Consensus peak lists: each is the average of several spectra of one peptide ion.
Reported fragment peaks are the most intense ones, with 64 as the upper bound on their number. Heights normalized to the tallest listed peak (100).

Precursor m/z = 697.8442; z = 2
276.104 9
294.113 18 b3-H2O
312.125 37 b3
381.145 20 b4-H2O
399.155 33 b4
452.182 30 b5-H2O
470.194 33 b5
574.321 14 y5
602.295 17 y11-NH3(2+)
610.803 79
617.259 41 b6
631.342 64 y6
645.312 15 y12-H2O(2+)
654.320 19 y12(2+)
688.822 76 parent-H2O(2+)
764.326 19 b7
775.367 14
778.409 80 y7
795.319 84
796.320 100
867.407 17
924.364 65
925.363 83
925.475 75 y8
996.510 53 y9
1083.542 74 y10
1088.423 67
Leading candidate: SSHSAFFGSLQAR - near certain
Modified residues: none; Formula: C61H91N19O19; Theoretical neutral mass: 1393.6739 Da; Intensity explained: 58%; Bonds covered: 7 of 12; Residues the ladder does not order: S2-H3, S9-R13

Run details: organism=Zea mays. Fragmentation type: CID.